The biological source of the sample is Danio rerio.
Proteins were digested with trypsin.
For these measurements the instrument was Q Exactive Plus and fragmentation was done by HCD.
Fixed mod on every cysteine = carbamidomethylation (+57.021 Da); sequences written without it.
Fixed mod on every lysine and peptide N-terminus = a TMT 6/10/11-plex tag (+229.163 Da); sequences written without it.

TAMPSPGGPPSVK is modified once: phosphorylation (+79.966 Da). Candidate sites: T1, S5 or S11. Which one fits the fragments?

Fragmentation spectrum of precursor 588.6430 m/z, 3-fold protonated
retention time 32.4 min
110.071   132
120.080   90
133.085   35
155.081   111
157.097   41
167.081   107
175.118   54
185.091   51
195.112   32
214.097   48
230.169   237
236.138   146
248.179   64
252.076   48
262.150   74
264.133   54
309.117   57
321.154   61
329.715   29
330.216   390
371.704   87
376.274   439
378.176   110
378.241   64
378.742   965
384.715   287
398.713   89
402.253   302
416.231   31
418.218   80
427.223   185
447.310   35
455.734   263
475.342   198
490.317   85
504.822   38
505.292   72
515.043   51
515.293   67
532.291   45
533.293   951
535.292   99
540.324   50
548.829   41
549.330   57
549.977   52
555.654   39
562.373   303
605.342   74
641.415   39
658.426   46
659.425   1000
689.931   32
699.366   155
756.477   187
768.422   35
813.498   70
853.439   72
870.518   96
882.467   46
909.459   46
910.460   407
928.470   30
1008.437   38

The site turns out to be S5: TAMPS(ph)PGGPPSVK. The ions b2 at 402.253 and b3 at 533.293 fit S5 and not T1. Placement on S5 fits y4²⁺ at 330.216, y5²⁺ at 378.742 and y4 at 659.425; placement on S11 does not.

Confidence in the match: 0.99
Annotated peaks: 376.274: y1, 475.342: y2, 562.373: y3, 659.425: y4, 330.216: y4²⁺, 756.477: y5, 378.742: y5²⁺, 813.498: y6, 870.518: y7, 402.253: b2, 533.293: b3, 1008.437: b8, 641.415: y4-H2O, 699.366: b5-H3PO4, 853.439: b7-H3PO4, 910.460: b8-H3PO4, 155.081: internal PG, 157.097: internal PS-CO, 167.081: internal PS-H2O, 185.091: internal PS, 195.112: internal PP, 230.169: whole tag